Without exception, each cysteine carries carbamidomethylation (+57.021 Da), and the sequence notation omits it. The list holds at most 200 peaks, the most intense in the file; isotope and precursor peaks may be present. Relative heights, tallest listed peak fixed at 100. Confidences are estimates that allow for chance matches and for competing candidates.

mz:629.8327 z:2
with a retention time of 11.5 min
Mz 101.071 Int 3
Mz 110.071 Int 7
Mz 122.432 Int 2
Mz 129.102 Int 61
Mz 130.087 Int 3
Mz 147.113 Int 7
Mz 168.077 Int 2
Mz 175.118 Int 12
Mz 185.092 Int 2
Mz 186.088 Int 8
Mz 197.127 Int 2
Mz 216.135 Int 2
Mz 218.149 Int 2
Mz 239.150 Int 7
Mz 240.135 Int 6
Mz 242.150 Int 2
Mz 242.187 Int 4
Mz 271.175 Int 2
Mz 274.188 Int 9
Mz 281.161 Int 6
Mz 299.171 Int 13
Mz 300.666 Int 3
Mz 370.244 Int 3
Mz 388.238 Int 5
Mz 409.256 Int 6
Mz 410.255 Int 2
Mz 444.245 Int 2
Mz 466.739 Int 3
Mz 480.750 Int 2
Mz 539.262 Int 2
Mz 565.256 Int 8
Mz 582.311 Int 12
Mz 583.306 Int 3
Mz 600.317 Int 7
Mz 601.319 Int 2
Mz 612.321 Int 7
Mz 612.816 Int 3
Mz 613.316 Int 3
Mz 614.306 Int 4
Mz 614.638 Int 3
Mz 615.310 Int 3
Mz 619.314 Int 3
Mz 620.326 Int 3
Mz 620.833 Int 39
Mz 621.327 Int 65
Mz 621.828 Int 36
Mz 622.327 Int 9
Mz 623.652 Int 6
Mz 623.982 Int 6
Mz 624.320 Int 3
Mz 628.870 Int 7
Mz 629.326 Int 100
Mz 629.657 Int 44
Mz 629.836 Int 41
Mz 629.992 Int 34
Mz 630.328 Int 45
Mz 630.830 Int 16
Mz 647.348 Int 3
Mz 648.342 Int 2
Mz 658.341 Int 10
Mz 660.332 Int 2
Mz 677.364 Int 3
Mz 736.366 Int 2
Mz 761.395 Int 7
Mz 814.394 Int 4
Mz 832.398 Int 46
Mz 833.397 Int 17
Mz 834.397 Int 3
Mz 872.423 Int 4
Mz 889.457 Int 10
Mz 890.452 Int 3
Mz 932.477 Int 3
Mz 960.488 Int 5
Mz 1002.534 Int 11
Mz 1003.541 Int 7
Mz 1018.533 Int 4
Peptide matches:
1) QGLKPGACQTAK (90%)
Theoretical neutral mass: 1257.6500 Da
Mass error: +0.7 ppm
Bond coverage: 5 of 11
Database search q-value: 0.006
From protein: Dipeptidase (100113490, A0A7M7QBC7)
Location: 411-422
Organism: Nasonia vitripennis
Observed mass: 1257.651 Da
Fragment annotation: y1 (147.113), y2 (218.149), y8 (832.398), y9 (960.488), y9(2+) (480.750), b2 (186.088), b3 (299.171), y1-H2O (129.102), y1-NH3 (130.087), y8-H2O (814.394), b2-H2O (168.077), b3-H2O (281.161), b4-H2O (409.256), a1 (101.071), a3 (271.175), precursor(2+) (629.836), int LK (242.187), y8 isotope (833.397), y8 2nd isotope (834.397)

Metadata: Organism(s): Nasonia vitripennis. The sample was digested using trypsin. Instrument of acquisition: Q Exactive HF.